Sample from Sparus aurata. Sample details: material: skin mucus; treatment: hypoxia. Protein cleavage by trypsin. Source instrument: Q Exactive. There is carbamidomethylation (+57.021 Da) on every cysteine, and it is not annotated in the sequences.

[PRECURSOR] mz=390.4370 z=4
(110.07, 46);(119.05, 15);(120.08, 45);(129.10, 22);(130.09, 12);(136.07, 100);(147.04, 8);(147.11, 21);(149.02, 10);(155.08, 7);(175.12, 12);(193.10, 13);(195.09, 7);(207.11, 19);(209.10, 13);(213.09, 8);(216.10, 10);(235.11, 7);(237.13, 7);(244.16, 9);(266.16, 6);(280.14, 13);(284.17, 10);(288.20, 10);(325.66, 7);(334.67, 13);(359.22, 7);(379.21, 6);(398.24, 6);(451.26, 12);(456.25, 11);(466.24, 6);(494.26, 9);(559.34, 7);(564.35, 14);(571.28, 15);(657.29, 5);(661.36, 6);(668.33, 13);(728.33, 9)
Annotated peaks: 147.11: y1 +K, 284.17: y2 +H, 456.25: y4 +TA, 571.28: y5 +D, 668.33: y6 +P, 334.67: y6++, 235.11: b2 +YA, 129.10: y1-H2O, 130.09: y1-NH3, 266.16: y2-H2O, 325.66: y6-H2O++, 207.11: a2, 209.10: AH internal, 213.09: DP internal, 237.13: HV internal, 280.14: AAH internal, 379.21: AAHV internal, 110.07: Imm-H, 120.08: Imm-F, 136.07: Imm-Y
Best match: YAAHVSFDPDTAHK
Certainty: 90%
Competing matches: none close
Modified residues: none
Calculated monoisotopic mass: 1557.7212 Da
Mass error: -1.5 ppm
Intensity explained: 68%
Source protein: Tripartite motif containing 16 (trim16, A0A671XPR1)
Location: 434-447
Neutral mass: 1557.719 Da